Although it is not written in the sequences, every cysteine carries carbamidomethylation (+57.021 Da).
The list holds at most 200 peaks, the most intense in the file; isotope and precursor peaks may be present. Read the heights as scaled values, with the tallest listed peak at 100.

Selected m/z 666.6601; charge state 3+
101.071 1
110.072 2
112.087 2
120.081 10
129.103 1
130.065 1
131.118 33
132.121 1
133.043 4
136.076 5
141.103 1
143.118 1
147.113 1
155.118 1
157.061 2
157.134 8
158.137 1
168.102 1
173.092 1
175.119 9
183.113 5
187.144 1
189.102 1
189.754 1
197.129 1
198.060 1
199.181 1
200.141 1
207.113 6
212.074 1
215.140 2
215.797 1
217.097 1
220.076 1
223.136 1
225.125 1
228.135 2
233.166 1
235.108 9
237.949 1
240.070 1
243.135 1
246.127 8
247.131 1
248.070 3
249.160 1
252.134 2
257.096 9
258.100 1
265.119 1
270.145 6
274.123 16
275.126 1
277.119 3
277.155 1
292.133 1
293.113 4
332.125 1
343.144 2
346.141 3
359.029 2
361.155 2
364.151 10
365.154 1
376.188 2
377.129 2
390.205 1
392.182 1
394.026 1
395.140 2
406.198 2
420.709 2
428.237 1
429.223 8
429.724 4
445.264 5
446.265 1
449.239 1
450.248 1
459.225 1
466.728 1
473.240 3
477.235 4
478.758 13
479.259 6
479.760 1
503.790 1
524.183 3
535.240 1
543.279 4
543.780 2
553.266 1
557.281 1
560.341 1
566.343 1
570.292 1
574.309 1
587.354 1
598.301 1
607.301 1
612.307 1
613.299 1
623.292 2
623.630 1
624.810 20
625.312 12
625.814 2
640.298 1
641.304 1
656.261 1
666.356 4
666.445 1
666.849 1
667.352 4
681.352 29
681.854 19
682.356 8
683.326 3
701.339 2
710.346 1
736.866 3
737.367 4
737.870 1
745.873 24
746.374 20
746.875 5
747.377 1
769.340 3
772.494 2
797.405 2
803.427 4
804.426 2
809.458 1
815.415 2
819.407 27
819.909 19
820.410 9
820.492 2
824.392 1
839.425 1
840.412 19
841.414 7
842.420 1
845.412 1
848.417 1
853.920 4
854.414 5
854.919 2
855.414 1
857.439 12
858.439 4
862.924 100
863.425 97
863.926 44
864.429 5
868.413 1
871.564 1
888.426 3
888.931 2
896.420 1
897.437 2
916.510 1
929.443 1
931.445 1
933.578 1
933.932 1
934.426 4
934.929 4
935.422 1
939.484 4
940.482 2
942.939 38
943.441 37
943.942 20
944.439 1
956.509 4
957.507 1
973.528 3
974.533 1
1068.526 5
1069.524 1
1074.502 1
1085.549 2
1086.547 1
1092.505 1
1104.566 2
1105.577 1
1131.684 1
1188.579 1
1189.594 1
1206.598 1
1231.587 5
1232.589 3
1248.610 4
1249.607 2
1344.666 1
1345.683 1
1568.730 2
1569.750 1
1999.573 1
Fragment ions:
175.119	y1 +R
445.264	y3 +NR
223.136	y3(2+)
574.309	y4 +E
857.439	y6 +PW
429.223	y6(2+)
956.509	y7 +V
478.758	y7(2+)
1085.549	y8 +E
543.279	y8(2+)
1248.610	y9 +Y
624.810	y9(2+)
681.352	y10(2+) +I
745.873	y11(2+) +E
819.407	y12(2+) +F
862.924	y13(2+) +S
942.939	y14(2+) +C
274.123	b2 +LC
361.155	b3 +S
428.237	y3-17
557.281	y4-17
839.425	y6-18
840.412	y6-17
420.709	y6-17(2+)
939.484	y7-17
1068.526	y8-17
1231.587	y9-17
1344.666	y10-17
736.866	y11-18(2+)
737.367	y11-17(2+)
853.920	y13-18(2+)
854.414	y13-17(2+)
933.932	y14-18(2+)
934.426	y14-17(2+)
343.144	b3-18
246.127	a2
197.129	internal VP
207.113	internal SF-28
215.140	internal EI-28
217.097	internal SF-18
220.076	internal CS-28
225.125	internal EI-18
235.108	internal SF
243.135	internal EI
248.070	internal CS
249.160	internal IY-28
265.119	internal YE-28
277.119	internal FE
277.155	internal IY
293.113	internal YE
346.141	internal SFE-18
364.151	internal SFE
377.129	internal CSF-18
390.205	internal FEI
392.182	internal YEV
395.140	internal CSF
406.198	internal EIY
477.235	internal SFEI
524.183	internal CSFE
535.240	internal EIYE
553.266	internal FEIY
683.326	internal PWENR
112.087	immonium R-17
120.081	immonium F
133.043	immonium C(cam)
136.076	immonium Y
247.131	a2 M+1
275.126	b2 M+1
365.154	internal SFE M+1
429.724	y6(2+) M+1
446.265	y3 M+1
479.259	y7(2+) M+1
479.760	y7(2+) M+2
543.780	y8(2+) M+1
625.312	y9(2+) M+1
625.814	y9(2+) M+2
681.854	y10(2+) M+1
682.356	y10(2+) M+2
737.870	y11-17(2+) M+1
746.374	y11(2+) M+1
746.875	y11(2+) M+2
747.377	y11(2+) M+3
819.909	y12(2+) M+1
820.410	y12(2+) M+2
841.414	y6-17 M+1
842.420	y6-17 M+2
854.919	y13-17(2+) M+1
855.414	y13-17(2+) M+2
858.439	y6 M+1
863.425	y13(2+) M+1
863.926	y13(2+) M+2
864.429	y13(2+) M+3
934.929	y14-17(2+) M+1
940.482	y7-17 M+1
943.441	y14(2+) M+1
943.942	y14(2+) M+2
944.439	y14(2+) M+3
957.507	y7 M+1
1069.524	y8-17 M+1
1086.547	y8 M+1
1232.589	y9-17 M+1
1249.607	y9 M+1
Sequence: LCSFEIYEVPWENRR, probability 0.99
Mods: only the fixed ones; Elemental formula: C90H132N24O26S; Explained intensity: 83%; Protein: Cystatin-SN (CST1, P01037); Taxon: Homo sapiens

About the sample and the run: Species sampled: Homo sapiens. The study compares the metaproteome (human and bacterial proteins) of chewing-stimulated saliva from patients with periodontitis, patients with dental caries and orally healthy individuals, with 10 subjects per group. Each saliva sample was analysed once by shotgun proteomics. Sample conditions: material: stimulated saliva; extract: LysC and trypsin digest; method: nano-LC C18 reversed phase, Q Exactive HF, top12 DDA HCD. Peptide fragmentation: HCD.